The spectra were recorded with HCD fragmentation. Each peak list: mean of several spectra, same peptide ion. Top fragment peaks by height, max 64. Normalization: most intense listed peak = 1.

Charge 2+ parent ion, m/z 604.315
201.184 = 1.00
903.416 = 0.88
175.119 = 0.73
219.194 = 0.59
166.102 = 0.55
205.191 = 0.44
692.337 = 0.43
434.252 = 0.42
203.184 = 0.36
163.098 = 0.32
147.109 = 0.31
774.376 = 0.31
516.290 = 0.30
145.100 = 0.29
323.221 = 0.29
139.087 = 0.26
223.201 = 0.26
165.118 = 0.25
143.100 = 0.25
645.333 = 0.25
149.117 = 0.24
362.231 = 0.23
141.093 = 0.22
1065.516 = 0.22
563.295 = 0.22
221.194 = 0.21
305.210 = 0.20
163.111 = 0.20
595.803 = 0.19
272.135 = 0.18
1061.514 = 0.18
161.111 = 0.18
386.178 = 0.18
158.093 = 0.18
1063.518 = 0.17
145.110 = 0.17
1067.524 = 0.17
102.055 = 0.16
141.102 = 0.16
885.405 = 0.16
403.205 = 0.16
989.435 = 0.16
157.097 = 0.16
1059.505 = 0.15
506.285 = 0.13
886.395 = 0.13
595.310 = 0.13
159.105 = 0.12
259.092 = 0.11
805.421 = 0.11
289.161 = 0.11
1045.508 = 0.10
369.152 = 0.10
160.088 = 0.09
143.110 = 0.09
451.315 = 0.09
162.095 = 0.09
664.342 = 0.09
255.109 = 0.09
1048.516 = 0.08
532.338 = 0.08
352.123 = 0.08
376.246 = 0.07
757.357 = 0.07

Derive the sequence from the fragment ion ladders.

The precursor appears at m/z 604.315 with charge 2+; its neutral mass is 1206.615 Da.

Beginning at water plus a proton (19.018), read the y ions from the C-terminus:
y1 175.119: +156.101 = R
y2 289.161: +114.042 = N
y3 403.205: +114.044 = N
y4 516.290: +113.085 = L/I
y5 645.333: +129.043 = E
y6 774.376: +129.043 = E
Last y ion to whole peptide (MH+): 433.25 = E with the terminal +304.21

Starting from a proton (1.007), the b series reads from the N-terminus:
b1 434.252: +433.245 = E with the terminal +304.21
b2 563.295: +129.043 = E
b3 692.337: +129.042 = E
b4 805.421: +113.084 = L/I
Subtracting water and the last b ion from MH+: 384.19 = a stretch that the mass alone does not identify

The spectrum matches [+304.2054]-EEEINNR, whose calculated mass is 1206.615 Da. Note that the steps do not separate L from I.

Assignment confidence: confident
Explained peaks:
* 175.119 = y1
* 289.161 = y2
* 403.205 = y3
* 516.290 = y4
* 645.333 = y5
* 774.376 = y6
* 434.252 = b1
* 563.295 = b2
* 692.337 = b3
* 805.421 = b4
* 158.093 = y1-NH3
* 272.135 = y2-NH3
* 386.178 = y3-NH3
* 757.357 = y6-NH3
* 664.342 = a3
* 595.310 = prec-H2O²⁺
* 595.803 = prec-NH3²⁺
* 102.055 = imm. E
* 305.210 = cleaved tag